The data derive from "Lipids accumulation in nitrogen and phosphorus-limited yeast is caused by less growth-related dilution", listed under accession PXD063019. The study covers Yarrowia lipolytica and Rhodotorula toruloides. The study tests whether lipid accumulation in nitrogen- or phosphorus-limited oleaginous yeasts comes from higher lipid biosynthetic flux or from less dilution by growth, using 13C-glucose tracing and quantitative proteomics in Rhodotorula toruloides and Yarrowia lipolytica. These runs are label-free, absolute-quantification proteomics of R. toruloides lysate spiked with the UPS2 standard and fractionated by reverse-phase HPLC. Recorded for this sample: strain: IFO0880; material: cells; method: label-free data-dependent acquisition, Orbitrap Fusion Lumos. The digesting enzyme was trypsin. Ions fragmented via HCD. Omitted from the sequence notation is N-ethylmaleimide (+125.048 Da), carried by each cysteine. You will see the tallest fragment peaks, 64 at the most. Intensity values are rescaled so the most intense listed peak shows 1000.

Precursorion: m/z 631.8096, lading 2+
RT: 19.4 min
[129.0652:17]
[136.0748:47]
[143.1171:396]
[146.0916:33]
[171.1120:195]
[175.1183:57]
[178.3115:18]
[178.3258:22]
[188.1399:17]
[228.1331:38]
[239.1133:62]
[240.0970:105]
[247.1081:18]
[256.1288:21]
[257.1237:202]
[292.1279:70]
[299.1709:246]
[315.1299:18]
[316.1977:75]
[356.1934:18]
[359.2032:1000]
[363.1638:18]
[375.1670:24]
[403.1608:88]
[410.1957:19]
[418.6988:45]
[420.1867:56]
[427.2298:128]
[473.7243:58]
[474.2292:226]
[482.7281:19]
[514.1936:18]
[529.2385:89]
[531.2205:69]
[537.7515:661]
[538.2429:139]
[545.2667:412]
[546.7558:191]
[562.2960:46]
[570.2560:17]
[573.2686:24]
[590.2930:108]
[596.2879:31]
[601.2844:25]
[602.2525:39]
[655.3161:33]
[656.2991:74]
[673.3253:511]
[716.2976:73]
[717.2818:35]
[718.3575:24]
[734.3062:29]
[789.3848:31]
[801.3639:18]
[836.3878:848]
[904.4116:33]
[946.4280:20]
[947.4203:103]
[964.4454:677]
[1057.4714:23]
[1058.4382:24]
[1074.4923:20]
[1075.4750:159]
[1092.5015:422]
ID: AVQQYQADPSR
P(correct): 0.99
PTMs: none | Chemical formula: C53H83N17O19 | Precursor error: -0.4 ppm | Matched intensity: 88% | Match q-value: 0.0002 | Residues the ladder does not order: P9-S10
Identified fragments: imm(Y) 136.0748, a2 143.1171, b2 171.1120, y1 175.1183, internal VQ 228.1331, internal QQ 257.1237, internal QY 292.1279, b3 299.1709, internal QAD 315.1299, internal VQQ 356.1934, y3 359.2032, internal YQA 363.1638, y7^2 418.6988, internal QQY 420.1867, b4 427.2298, y8-H2O^2 473.7243, y4 474.2292, y8^2 482.7281, y9-H2O^2 537.7515, y9-NH3^2 538.2429, y5 545.2667, y9^2 546.7558, a5 562.2960, b5-NH3 573.2686, b5 590.2930, y10^2 596.2879, y6-H2O 655.3161, y6-NH3 656.2991, y6 673.3253, b6 718.3575, b7 789.3848, y7 836.3878, b8 904.4116, y8-H2O 946.4280, y8-NH3 947.4203, y8 964.4454, y9-H2O 1074.4923, y9-NH3 1075.4750, y9 1092.5015